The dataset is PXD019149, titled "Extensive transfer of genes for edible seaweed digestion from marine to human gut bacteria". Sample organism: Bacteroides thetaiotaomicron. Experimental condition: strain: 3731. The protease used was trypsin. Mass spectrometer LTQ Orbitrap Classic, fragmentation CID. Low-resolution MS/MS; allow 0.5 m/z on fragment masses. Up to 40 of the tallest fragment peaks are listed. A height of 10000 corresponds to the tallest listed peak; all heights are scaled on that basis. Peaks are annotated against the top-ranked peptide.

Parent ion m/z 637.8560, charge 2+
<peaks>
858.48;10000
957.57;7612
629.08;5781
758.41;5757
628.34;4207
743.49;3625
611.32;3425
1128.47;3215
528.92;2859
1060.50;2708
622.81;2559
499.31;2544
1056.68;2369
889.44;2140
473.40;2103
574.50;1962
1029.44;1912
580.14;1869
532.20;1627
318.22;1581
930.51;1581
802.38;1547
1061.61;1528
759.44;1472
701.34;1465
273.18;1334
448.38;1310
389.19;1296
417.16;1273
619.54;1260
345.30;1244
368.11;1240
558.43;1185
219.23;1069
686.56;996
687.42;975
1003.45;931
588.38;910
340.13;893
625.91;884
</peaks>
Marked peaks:
y3 +VVK	345.30
y5 +NV	558.43
y6 +Q	686.56
y7 +G	743.49
y8 +D	858.48
y9 +V	957.57
y10 +V	1056.68
y10^2+	528.92
b2 +FA	219.23
b3 +V	318.22
b4 +V	417.16
b5 +D	532.20
b9	930.51
b10 +V	1029.44
a4	389.19
p-18^2+	629.08
Hits:
- FAVVDGQNVVVK | 0.99
PTMs: none
Molecular formula: C58H95N15O17
Calculated mass: 1273.7030 Da
Precursor error: -4.4 ppm
Intensity explained: 49%
Bond coverage: 8 of 11
Precursor neutral mass: 1273.697 Da